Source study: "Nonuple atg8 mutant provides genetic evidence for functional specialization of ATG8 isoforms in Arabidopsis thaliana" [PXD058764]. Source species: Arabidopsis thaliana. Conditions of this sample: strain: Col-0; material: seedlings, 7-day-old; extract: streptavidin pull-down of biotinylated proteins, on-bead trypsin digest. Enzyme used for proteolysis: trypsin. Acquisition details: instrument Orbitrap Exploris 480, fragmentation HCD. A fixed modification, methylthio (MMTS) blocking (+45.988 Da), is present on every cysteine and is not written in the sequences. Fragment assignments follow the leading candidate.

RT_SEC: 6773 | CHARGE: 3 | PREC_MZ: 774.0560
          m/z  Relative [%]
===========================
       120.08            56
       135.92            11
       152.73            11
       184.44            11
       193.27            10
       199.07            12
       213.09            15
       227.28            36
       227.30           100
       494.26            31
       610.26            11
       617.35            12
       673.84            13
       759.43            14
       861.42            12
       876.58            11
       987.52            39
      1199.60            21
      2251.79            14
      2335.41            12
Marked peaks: y5 = 617.35, y7 = 759.43, y9 = 987.52, y9++ = 494.26, y11 = 1199.60, y12++ = 673.84, b9 = 861.42, PD internal = 213.09, imm. F = 120.08
Possible peptides:
- FTAQATPSGLFPDPMAADELLK: 90%
Modifications: none | Elemental formula: C105H162N24O33S | Mass error: +0.2 ppm | Matched intensity: 47% | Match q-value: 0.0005 | Order not fixed by the main ion series: F1-G9, P12-D13, P14-M15, D18-K22